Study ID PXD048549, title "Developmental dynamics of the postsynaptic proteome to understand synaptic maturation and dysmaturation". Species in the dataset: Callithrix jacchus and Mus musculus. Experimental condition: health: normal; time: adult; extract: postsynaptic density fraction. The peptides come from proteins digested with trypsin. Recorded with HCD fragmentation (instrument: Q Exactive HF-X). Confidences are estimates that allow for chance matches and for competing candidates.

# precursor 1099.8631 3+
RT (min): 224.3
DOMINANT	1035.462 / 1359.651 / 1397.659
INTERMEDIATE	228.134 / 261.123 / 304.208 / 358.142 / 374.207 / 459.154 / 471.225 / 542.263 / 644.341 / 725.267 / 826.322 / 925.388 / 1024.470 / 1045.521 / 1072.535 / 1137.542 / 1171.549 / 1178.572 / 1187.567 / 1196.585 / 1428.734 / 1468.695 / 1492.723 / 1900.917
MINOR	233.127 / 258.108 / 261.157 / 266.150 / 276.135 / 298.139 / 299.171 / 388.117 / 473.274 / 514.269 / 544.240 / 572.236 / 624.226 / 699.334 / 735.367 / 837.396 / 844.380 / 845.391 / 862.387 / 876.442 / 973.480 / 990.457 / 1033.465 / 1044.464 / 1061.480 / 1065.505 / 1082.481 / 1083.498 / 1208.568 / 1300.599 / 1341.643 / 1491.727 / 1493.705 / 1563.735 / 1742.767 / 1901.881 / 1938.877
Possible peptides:
1. ATPSAGHLSSSSIYPVC[Carboxymethyl]LAPYLVVTTC[Carboxymethyl]SDNK (confident, 99%)
Elemental formula: C143H225N35O50S2
Precursor mass error: +2.8 ppm
Backbone bonds with an ion: 15 of 30
Neutral mass: 3296.567 Da
Residues the ladder does not order: A1-L8, P15-V16, C17-L18, C27-D29, N30-K31
Marked peaks:
- 261.157: y2
- 624.226: y5
- 725.267: y6
- 826.322: y7
- 925.388: y8
- 1024.470: y9
- 1137.542: y10
- 1300.599: y11
- 1397.659: y12
- 699.334: y12^2
- 1468.695: y13
- 1742.767: y15
- 735.367: b8
- 1083.498: b12
- 542.263: b12^2
- 1196.585: b13
- 1359.651: b14
- 1900.917: b19
- 1065.505: b12-H2O
- 1178.572: b13-H2O
- 1341.643: b14-H2O
- 233.127: int. YP-CO
- 261.123: int. YP
- 358.142: int. PVC[Carboxymethyl]
- 374.207: int. IYP
- 471.225: int. PVC[Carboxymethyl]L
- 473.274: int. IYPV